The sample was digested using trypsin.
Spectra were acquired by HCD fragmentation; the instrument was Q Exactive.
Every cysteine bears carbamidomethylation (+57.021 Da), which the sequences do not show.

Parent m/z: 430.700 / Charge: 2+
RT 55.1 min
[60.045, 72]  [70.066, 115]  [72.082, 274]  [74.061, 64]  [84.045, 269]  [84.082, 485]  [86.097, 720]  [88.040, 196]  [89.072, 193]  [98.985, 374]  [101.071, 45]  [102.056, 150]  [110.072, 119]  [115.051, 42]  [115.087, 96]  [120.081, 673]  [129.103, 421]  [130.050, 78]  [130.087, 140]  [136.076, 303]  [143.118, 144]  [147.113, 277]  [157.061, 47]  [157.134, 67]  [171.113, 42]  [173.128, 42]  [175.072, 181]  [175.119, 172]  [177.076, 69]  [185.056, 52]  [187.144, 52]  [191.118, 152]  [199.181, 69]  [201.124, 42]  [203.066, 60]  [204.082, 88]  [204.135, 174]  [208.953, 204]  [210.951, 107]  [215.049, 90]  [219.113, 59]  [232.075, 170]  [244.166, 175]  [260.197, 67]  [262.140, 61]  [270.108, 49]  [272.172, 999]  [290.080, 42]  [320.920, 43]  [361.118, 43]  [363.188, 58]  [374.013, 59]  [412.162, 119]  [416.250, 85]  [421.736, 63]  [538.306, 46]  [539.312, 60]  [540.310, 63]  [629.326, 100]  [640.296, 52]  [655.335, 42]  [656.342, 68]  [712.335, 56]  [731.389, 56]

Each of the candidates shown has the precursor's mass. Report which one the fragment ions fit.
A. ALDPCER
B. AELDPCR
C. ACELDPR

Answer C: ACELDPR. Matched b and y ion counts: 1 for A, 1 for B and 5 for C.

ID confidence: 90%
Identified fragments: 70.066 (P immonium), 84.045 (E-H2O immonium), 86.097 (L/I immonium), 88.040 (D immonium), 102.056 (E immonium), 175.119 (y1), 204.082 (a2), 232.075 (b2), 272.172 (y2), 361.118 (b3), 629.326 (y5)